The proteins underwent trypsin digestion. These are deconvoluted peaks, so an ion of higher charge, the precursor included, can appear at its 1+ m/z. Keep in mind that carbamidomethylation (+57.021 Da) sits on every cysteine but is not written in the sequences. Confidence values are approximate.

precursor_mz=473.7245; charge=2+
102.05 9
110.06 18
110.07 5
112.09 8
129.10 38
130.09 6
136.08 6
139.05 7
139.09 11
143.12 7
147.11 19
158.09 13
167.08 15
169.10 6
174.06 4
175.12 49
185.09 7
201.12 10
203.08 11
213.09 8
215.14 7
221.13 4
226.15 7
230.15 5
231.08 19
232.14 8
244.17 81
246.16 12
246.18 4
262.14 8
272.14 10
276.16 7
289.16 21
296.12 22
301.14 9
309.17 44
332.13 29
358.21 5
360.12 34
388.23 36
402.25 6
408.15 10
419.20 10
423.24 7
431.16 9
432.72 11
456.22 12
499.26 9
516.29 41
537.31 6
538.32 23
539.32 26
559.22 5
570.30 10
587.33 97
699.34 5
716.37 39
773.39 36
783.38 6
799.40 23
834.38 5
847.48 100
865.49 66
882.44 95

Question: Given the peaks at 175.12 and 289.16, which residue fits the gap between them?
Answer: The separation is 114.04, consistent with asparagine (N) at residue mass 114.04.

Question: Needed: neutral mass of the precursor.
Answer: Using (m/z − 1.00728) × 2, the mass is 945.434 Da.

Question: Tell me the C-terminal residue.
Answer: Arginine, i.e. R.

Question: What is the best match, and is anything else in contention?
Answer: [+42.0106]-MGEAQVNR, 90%

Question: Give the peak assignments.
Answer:
102.05,immonium E
112.09,immonium R-NH3
158.09,y1-NH3
174.06,b1
175.12,y1
203.08,a2
231.08,b2
272.14,y2-NH3
289.16,y2
332.13,a3
360.12,b3
388.23,y3
431.16,b4
499.26,y4-NH3
516.29,y4
559.22,b5
570.30,y5-NH3
587.33,y5
699.34,y6-NH3
716.37,y6
773.39,y7

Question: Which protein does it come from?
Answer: Uncharacterized transmembrane protein DDB_G0289901-like (LOC104223387, A0A1U7WEP7, Nicotiana sylvestris), residues 301 to 308; number of other genes with the same peptide: 1.

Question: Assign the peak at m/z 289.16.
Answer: The signal at m/z 289.16 corresponds to y2, namely the last 2 residues (NR), charge 1+.

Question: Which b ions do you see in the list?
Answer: b1, b2, b3, b4 and b5.